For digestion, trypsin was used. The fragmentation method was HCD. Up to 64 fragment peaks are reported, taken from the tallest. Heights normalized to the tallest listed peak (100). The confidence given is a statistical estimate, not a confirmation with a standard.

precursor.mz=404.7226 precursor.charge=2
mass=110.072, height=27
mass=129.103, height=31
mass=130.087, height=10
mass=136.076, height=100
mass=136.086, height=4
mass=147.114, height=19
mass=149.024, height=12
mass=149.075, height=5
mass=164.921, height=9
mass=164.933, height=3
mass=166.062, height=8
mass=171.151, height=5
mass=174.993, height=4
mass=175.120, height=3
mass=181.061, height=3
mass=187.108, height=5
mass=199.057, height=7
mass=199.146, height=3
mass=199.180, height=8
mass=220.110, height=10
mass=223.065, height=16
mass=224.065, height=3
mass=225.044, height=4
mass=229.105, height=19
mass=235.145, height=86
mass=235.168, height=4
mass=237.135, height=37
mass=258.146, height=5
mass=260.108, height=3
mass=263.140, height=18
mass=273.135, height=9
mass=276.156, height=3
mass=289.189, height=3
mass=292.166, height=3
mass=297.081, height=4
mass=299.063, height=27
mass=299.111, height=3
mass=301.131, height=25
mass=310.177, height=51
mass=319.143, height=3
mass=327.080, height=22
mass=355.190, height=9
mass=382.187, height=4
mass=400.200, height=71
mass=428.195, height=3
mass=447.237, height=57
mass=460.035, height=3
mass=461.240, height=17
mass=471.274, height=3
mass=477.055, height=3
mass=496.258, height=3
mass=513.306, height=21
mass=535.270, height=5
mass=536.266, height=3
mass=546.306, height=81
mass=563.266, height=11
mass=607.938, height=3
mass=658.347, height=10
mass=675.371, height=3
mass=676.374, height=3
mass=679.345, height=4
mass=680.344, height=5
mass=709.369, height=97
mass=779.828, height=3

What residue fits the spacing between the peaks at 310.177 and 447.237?
Observed 137.060, residue mass 137.059, matched to histidine (H).

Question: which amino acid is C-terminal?
It is lysine (K).

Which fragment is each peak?
110.072 is imm H, 129.103 is y1-18, 130.087 is y1-17, 136.076 is imm Y, 147.114 is y1, 235.145 is a2, 237.135 is int VH, 263.140 is b2, 273.135 is int HY-28, 292.166 is y2-18, 301.131 is int HY, 310.177 is y2, 355.190 is y5^2+, 400.200 is int YVH, 447.237 is y3, 546.306 is y4, 563.266 is int YVHY, 709.369 is y5

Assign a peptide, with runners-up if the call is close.
VYVHYK - 0.98

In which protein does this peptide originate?
Peptidyl-prolyl cis-trans isomerase FKBP5 (FKBP5, Q13451), residues 53 to 58.

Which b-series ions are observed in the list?
b2.

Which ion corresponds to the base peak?
m/z 136.076: imm Y, the immonium ion of tyrosine.

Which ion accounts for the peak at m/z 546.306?
That's y4 at m/z 546.306, in other words the last 4 residues (VHYK), charge 1+.